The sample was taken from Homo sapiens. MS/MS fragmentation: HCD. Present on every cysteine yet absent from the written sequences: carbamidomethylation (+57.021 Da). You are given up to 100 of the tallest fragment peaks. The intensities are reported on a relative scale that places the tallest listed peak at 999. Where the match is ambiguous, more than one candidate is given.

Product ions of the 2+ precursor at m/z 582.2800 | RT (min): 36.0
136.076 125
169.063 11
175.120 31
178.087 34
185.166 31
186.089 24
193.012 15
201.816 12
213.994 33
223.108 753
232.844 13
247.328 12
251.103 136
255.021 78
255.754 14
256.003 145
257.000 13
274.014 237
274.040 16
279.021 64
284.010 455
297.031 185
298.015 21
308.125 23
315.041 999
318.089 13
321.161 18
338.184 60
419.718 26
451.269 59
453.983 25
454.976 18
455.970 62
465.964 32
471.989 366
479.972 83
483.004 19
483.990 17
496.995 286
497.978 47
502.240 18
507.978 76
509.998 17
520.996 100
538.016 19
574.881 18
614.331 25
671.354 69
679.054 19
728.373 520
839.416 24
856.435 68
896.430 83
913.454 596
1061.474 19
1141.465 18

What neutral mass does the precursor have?
1162.545 Da, i.e. (m/z − 1.00728) × 2.

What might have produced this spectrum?
SYGQGGYLYR, 99%

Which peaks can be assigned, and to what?
- immonium Y, 136.076
- y1, 175.120
- internal-GQ, 186.089
- a2, 223.108
- b2, 251.103
- b3, 308.125
- y2-NH3, 321.161
- y2, 338.184
- y3, 451.269
- y4, 614.331
- y5, 671.354
- y6, 728.373
- y7-NH3, 839.416
- y7, 856.435
- y8-NH3, 896.430
- y8, 913.454

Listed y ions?
y1, y2, y3, y4, y5, y6, y7 and y8.

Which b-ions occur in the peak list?
b2 and b3.

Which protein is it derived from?
RNA polymerase II-associated protein 1 (RPAP1, Q9BWH6), residues 683 to 692.